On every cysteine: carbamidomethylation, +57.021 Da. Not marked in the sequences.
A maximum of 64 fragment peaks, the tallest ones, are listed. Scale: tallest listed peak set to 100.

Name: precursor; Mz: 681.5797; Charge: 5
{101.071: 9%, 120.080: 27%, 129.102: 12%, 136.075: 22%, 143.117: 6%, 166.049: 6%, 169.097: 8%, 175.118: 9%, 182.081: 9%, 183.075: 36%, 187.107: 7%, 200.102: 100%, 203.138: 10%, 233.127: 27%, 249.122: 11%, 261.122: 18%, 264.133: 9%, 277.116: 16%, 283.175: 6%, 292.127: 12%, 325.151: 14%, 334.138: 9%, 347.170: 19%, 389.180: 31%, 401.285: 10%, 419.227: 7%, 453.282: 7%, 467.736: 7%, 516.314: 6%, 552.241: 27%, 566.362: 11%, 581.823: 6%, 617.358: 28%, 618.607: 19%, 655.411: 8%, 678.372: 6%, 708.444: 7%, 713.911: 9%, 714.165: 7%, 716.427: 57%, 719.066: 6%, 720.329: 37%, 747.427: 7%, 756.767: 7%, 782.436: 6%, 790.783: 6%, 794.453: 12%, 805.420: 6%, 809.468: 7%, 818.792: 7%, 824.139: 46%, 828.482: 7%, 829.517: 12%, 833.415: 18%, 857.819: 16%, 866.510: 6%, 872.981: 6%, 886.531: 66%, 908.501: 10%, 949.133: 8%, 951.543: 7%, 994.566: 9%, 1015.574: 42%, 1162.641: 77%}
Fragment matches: 203.14 y2 | 655.41 y7 | 708.44 y14++ | 809.47 y16++ | 824.14 y23+++ | 857.82 y24+++ | 951.54 y27+++ | 261.12 b2 | 389.18 b3 | 552.24 b4 | 720.33 b6 | 833.42 b7 | 233.13 a2 | 805.42 a7 | 283.18 internal PGK | 453.28 internal PGKGI | 566.36 internal PGKGIL | 101.07 imm. Q | 136.08 imm. Y
Call: PYQYPALTPEQKKELSDIAHRIVAPGKGILA [high]
Formula: C156H251N41O44; Theoretical neutral mass: 3402.8664 Da; Error: -1.2 ppm; Cleavages seen: 10 of 30; Protein match: Fructose-bisphosphate aldolase A (ALDOA, P04075); Position in protein: 2-32; Organism: Homo sapiens; Order not shown by the fragments: P1-Y2, P5-A6, P9-L15, S16-D17, I18-A24, P25-I29, L30-A31

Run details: The sample was sourced from Homo sapiens. Sample conditions: material: cell lysate; method: SILAC, Q Exactive; silac pair: MCF-10A vs MCF-7. The fragments were produced by HCD.